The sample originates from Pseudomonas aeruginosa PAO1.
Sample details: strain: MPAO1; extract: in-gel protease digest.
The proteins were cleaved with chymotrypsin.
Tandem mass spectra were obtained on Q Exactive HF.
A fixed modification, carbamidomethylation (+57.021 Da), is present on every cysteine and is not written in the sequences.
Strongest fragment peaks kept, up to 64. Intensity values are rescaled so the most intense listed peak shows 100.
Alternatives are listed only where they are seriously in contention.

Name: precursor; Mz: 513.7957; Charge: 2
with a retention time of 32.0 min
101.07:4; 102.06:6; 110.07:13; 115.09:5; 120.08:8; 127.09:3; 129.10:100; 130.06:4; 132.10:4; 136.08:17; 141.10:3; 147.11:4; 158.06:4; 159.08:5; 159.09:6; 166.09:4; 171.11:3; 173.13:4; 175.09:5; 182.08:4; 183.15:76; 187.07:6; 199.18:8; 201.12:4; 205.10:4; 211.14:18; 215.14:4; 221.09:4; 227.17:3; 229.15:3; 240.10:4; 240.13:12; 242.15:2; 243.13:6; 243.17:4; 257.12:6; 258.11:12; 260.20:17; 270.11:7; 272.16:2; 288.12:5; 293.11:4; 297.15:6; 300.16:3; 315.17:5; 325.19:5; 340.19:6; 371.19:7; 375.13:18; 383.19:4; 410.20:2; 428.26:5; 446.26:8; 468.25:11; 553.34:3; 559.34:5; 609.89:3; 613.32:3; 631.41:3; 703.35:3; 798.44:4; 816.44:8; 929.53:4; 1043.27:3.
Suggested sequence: PIEQIGEKL
Chance of being right: 0.99
Formula: C46H79N11O15
Error: +1.1 ppm
Cleavages seen: 7 of 8
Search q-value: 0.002
Source protein: Ketol-acid reductoisomerase (NADP(+)) (ilvC, Q9HVA2)
Protein's organism: Pseudomonas aeruginosa
Order not shown by the fragments: G6-E7
Peaks accounted for: 101.07 = immonium Q, 102.06 = immonium E, 132.10 = y1, 183.15 = a2, 211.14 = b2, 243.17 = y2-NH3, 260.20 = y2, 297.15 = int GEK-H2O, 300.16 = int IGE, 315.17 = int GEK, 340.19 = b3, 371.19 = int IEQ, 428.26 = y4-H2O, 446.26 = y4, 468.25 = b4, 559.34 = y5, 798.44 = y7-H2O, 816.44 = y7, 929.53 = y8